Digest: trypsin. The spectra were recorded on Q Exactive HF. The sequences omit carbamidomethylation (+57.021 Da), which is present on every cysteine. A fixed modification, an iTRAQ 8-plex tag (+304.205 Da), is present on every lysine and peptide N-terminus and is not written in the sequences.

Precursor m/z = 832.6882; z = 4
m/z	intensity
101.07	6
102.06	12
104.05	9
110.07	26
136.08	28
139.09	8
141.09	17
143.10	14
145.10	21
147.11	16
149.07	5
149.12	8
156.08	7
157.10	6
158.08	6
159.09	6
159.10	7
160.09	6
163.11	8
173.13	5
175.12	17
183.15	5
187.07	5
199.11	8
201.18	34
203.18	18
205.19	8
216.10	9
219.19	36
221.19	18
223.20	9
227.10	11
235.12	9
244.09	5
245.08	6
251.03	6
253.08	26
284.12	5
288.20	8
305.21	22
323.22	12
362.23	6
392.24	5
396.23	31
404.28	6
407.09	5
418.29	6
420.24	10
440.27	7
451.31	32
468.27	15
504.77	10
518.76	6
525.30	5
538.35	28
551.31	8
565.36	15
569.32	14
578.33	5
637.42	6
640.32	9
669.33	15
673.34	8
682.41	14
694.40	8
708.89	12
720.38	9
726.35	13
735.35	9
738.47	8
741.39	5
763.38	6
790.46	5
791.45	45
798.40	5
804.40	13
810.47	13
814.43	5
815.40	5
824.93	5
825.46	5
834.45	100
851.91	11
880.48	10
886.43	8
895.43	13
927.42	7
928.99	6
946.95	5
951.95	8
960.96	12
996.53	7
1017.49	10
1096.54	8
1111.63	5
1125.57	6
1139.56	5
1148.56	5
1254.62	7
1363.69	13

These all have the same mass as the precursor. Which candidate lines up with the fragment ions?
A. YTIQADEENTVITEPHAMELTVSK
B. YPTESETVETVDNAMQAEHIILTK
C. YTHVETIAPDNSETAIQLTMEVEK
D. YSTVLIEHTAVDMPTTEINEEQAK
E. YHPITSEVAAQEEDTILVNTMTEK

Select A (YTIQADEENTVITEPHAMELTVSK).

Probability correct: 99%
Annotation: immonium Q = 101.07, immonium E = 102.06, immonium M = 104.05, immonium H = 110.07, immonium Y = 136.08, y1 = 451.31, b1 = 468.27, y2 = 538.35, b2-H2O = 551.31, b2 = 569.32, y3 = 637.42, b3 = 682.41, y10²⁺ = 708.89, y4 = 738.47, b4 = 810.47, y13²⁺ = 880.48, b6 = 996.53, y7 = 1111.63, b7 = 1125.57, b8 = 1254.62